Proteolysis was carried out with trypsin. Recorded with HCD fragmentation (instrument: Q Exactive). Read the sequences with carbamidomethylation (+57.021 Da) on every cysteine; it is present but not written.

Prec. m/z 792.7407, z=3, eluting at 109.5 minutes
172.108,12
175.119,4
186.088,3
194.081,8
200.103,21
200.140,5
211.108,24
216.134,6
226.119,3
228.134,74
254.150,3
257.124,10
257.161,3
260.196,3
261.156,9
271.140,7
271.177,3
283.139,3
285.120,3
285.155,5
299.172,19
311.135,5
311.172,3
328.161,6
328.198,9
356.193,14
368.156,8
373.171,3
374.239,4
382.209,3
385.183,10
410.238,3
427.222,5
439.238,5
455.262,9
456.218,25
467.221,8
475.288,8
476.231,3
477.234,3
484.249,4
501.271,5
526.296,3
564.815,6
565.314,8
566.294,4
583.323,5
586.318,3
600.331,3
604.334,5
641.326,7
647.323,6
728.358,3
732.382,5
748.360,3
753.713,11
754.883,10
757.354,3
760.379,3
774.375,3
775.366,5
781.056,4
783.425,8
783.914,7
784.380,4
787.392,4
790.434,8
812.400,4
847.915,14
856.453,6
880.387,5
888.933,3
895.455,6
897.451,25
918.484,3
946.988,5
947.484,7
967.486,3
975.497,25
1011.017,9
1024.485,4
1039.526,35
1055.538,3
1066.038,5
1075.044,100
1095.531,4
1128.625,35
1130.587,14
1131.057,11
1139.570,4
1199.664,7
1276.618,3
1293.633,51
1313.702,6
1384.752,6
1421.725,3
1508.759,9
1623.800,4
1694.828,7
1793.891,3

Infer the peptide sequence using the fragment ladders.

From precursor m/z 792.7407 and charge 3+, the neutral mass comes to 2375.200 Da.

y ladder as read from the C-terminus, with water plus a proton (19.018) as the base:
y2 261.156: +242.138 = maybe E + L/I, or K + N; order not shown
y3 374.239: +113.083 = L/I
y4 475.288: +101.049 = T
y5 604.334: +129.046 = E
y6 732.382: +128.048 = Q
y7 895.455: +163.073 = Y
y8 1024.485: +129.030 = E
y9 1095.531: +71.046 = A
y11 1293.633: +198.102 = maybe P + T; order not shown
y12 1421.725: +128.092 = K
y13 1508.759: +87.034 = S
y14 1623.800: +115.041 = D
y15 1694.828: +71.028 = A
y16 1793.891: +99.063 = V
Remainder from the last y ion to MH+: 582.32 = unidentified residues

b series, read from the N-terminus, beginning at a proton (1.007):
b2 228.134: +227.127 = maybe A + R, or L/I + N, or Q + V; order not shown
b3 299.172: +71.038 = A
b4 356.193: +57.021 = G
b ion 484.249: +128.056 = maybe Q, or A + G; order not shown
b ion 583.323: +99.074 = V

So far the sequence reads {227.127}AG{128.056}VVADSK{198.102}AEYQETL{242.138}, with masses in place of the unread parts. Mass does not tell L from I, so L stands for either.

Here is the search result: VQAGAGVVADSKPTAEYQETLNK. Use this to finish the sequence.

227.127 Da is VQ, whose residues add up to 227.127.
128.056 Da is AG, whose residues add up to 128.059.
198.102 Da is PT, whose residues add up to 198.100.
242.138 Da is NK, whose residues add up to 242.138.
Whole peptide: calculated 2375.197 Da, measured 2375.200.

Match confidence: 0.99
Annotated peaks:
y2: 261.156
y3: 374.239
y4: 475.288
y5: 604.334
y6: 732.382
y7: 895.455
y8: 1024.485
y9: 1095.531
y11: 1293.633
y11²⁺: 647.323
y12: 1421.725
y13: 1508.759
y13²⁺: 754.883
y14: 1623.800
y14²⁺: 812.400
y15: 1694.828
y15²⁺: 847.915
y16: 1793.891
y16²⁺: 897.451
y17²⁺: 946.988
y18²⁺: 975.497
y19²⁺: 1011.017
y20²⁺: 1039.526
y21²⁺: 1075.044
b2: 228.134
b3: 299.172
b4: 356.193
b6: 484.249
b7: 583.323
y5-H2O: 586.318
y11-NH3: 1276.618
y16-NH3²⁺: 888.933
y21-H2O²⁺: 1066.038
b2-NH3: 211.108
b6-NH3: 467.221
b7-H2O: 565.314
b7-NH3: 566.294
a2: 200.140
a3: 271.177
a4: 328.198
internal QA-CO: 172.108
internal GAG: 186.088
internal QA: 200.103
internal SK: 216.134
internal QAG: 257.124
internal GAGV: 285.155
internal QAGA: 328.161
internal VADS: 373.171
y17²⁺+i: 947.484